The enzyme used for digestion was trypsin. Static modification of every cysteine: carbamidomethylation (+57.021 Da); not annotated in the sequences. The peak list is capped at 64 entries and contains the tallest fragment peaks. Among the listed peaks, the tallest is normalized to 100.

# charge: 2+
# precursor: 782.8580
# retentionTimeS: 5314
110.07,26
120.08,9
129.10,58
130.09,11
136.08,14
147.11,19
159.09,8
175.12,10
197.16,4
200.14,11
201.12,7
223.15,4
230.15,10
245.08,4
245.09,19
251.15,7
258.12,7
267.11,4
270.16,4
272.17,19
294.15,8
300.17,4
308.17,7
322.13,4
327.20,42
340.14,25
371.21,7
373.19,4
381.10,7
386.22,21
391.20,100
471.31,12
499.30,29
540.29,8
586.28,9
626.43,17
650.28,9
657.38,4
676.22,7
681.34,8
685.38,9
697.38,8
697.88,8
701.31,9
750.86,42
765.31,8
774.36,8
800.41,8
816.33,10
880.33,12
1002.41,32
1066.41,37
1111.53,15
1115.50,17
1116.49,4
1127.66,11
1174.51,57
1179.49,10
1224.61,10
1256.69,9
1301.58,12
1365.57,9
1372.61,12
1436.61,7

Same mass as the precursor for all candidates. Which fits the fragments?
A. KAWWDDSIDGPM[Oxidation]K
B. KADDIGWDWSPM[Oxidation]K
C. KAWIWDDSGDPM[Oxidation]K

(C)
Series b and y, matched ions: 9 for A, 7 for B and 16 for C.

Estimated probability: 0.99
Fragment matches:
129.10  y1-H2O
130.09  y1-NH3
147.11  y1
159.09  Imm-W
200.14  b2
230.15  y2-CH4SO
294.15  y2
327.20  y3-CH4SO
371.21  int AWI
373.19  y3-H2O
386.22  b3
391.20  y3
471.31  a4
499.30  b4
586.28  y6-CH4SO
650.28  y6
657.38  a5
685.38  b5
701.31  y7-CH4SO
750.86  precursor-CH4SO++
765.31  y7
800.41  b6
816.33  y8-CH4SO
880.33  y8
1002.41  y9-CH4SO
1066.41  y9
1115.50  y10-CH4SO
1174.51  b10
1179.49  y10
1301.58  y11-CH4SO
1365.57  y11
1372.61  y12-CH4SO
1436.61  y12